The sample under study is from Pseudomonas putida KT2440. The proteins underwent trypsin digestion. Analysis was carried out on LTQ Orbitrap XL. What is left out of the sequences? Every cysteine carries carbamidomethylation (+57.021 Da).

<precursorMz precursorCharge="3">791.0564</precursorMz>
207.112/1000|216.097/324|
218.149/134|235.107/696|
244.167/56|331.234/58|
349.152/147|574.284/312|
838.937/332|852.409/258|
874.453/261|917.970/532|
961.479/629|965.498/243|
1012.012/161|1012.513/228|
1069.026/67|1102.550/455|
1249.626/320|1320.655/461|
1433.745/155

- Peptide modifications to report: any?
  No, nothing to report.

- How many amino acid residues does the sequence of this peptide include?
  Residue count: 22.

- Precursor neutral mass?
  2370.147 Da, i.e. (m/z − 1.00728) × 3.

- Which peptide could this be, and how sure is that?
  {"YANTSSAGSVIAFHLYQDDLAK": "confident"}

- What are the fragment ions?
  207.112 → a2
235.107 → b2
961.479 → y18^2+
917.970 → y17^2+
1320.655 → y11
1102.550 → y9
838.937 → y15^2+
216.097 → internal NT
1249.626 → y10
874.453 → y16^2+
852.409 → y7
965.498 → y8
1012.513 → y19^2+ M+1
1012.012 → y19^2+
1433.745 → y12
349.152 → b3
218.149 → y2
1069.026 → y20^2+
331.234 → y3

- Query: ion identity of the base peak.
  Identity of m/z 207.112: a2 - the first 2 residues (YA), charge 1+, minus CO.